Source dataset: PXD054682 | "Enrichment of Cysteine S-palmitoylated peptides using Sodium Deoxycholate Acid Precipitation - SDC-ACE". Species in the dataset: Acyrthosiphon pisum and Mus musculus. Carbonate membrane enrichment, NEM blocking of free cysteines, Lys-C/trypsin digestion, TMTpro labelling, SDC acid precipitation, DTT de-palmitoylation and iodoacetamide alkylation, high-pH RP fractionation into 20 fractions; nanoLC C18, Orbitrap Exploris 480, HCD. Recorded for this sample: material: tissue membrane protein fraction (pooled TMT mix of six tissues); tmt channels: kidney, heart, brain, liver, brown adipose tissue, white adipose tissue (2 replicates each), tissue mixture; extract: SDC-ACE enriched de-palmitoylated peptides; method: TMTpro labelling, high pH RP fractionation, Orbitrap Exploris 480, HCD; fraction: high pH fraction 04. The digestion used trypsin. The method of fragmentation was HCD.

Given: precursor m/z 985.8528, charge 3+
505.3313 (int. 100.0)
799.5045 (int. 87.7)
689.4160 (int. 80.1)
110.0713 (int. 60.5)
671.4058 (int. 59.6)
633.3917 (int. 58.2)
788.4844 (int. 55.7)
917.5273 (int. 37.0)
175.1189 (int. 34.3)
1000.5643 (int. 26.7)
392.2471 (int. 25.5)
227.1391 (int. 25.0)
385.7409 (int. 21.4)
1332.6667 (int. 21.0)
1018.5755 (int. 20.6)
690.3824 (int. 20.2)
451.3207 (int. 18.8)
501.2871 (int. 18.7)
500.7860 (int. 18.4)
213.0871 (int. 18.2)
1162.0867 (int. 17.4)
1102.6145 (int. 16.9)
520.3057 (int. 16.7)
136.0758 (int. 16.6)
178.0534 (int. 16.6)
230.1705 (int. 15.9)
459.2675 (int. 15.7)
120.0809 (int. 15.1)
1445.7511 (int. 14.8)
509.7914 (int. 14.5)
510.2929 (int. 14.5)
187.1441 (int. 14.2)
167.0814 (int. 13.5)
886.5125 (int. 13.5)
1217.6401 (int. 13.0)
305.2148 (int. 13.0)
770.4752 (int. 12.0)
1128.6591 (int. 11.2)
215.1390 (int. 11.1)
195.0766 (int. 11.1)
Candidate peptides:
#1 [TMTpro]-QSLPPVTTHNMIDDSTDPILSTIR: good
Share of listed intensity explained: 35% | Cleavages seen: 10 of 23 | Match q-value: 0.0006 | Order not shown by the fragments: Q1-S2, P4-T8, H9-N10, S15-D17, P18-I23
Ions assigned:
799.5045: y7+
110.0713: imm(H)
633.3917: b3+
175.1189: y1+
1332.6667: y12+
690.3824: b10++
1162.0867: y21++
1102.6145: y10+
520.3057: b2+
1445.7511: y13+
1217.6401: y11+
305.2148: intact tag
1128.6591: b8+